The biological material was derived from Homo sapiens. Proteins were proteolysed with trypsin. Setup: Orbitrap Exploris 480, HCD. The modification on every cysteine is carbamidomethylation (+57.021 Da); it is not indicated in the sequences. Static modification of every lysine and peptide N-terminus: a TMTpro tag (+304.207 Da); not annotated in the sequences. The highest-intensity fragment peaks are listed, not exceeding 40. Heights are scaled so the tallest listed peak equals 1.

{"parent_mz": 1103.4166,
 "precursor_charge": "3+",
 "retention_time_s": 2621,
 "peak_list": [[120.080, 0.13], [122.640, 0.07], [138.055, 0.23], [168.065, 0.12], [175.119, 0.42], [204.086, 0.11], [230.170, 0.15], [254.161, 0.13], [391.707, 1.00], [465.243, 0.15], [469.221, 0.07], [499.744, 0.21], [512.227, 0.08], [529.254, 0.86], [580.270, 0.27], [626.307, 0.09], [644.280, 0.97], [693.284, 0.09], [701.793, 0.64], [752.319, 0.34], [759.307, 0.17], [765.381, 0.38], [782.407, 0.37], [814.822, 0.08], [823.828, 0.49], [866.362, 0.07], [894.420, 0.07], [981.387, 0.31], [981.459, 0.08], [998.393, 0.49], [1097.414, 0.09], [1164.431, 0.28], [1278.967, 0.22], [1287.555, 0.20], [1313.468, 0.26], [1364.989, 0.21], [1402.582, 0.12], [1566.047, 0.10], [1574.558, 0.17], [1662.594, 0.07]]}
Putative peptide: CN[+0.9840]GDNDCGDFSDEDDCESEPRPPCR - 99%
Modifications: deamidation on N2
Error: -2.3 ppm
Bonds covered: 14 of 24
Protein: Complement component C9 (C9, P02748)
Protein positions: 119-143
Neutral mass: 3307.228 Da
Fragment ions: [(120.080, "imm F"), (175.119, "y1"), (254.161, "internal PR"), (391.707, "y6^2+"), (465.243, "b1"), (499.744, "y8^2+"), (512.227, "y4-NH3"), (529.254, "y4"), (580.270, "b2"), (644.280, "y10^2+"), (693.284, "y11-NH3^2+"), (701.793, "y11^2+"), (752.319, "b4"), (759.307, "y12^2+"), (765.381, "y6-NH3"), (782.407, "y6"), (814.822, "y13-H2O^2+"), (823.828, "y13^2+"), (866.362, "b5"), (894.420, "y7-NH3"), (981.387, "b6"), (981.459, "y8-NH3"), (998.393, "y16^2+"), (1097.414, "p-H2O^3+"), (1164.431, "y19^2+"), (1278.967, "y21^2+"), (1287.555, "y10"), (1313.468, "b9"), (1364.989, "y23^2+"), (1402.582, "y11"), (1662.594, "b12")]